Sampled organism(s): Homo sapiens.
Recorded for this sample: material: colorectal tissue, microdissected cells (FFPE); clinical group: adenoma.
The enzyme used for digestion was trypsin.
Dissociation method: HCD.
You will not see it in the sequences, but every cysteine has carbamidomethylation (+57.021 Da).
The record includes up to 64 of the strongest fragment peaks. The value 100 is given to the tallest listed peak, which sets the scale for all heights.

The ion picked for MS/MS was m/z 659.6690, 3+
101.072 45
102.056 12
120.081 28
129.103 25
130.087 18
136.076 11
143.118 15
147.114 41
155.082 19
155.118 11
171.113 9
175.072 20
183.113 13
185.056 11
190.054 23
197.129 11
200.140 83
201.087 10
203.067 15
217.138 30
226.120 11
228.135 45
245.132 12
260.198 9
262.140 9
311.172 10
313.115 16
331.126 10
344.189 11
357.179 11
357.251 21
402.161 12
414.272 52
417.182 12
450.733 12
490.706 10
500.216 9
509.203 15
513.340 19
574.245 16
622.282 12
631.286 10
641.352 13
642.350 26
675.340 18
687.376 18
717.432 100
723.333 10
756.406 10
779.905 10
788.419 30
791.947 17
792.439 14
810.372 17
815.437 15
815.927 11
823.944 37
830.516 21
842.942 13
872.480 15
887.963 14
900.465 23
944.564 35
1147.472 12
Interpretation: DSQAQRM[Oxidation]AENLGFVGPLK
Estimated confidence: very strong
Mods: oxidation on M7
Formula: C84H137N25O28S
Precursor mass error: +3.3 ppm
Explained intensity: 68%
Bonds covered: 12 of 17
From protein: Succinate--CoA ligase [GDP-forming] subunit beta, mitochondrial (SUCLG2, Q96I99)
Residues: 201-218
Protein's organism: Homo sapiens
Neutral mass: 1975.985 Da
Order taken from the database: D1-S2, Q5-M7, A8-E9, G12-F13
Peak labels:
  101.072 immonium Q
  102.056 immonium E
  120.081 immonium F
  129.103 y1-18
  130.087 y1-17
  143.118 internal LG-28
  147.114 y1
  155.082 internal GP
  171.113 internal LG
  175.072 a2
  185.056 b2-18
  200.140 internal NL-28
  201.087 internal AE
  203.067 b2
  228.135 internal NL
  260.198 y2
  313.115 b3-18
  331.126 b3
  357.179 internal ENL
  357.251 y3
  402.161 b4
  414.272 y4
  417.182 b7^2
  513.340 y5
  574.245 b10^2
  622.282 b11-17^2
  717.432 y7
  779.905 y14-17^2
  788.419 y14^2
  815.437 y15-17^2
  823.944 y15^2
  830.516 y8
  887.963 y16^2
  944.564 y9
  1147.472 b10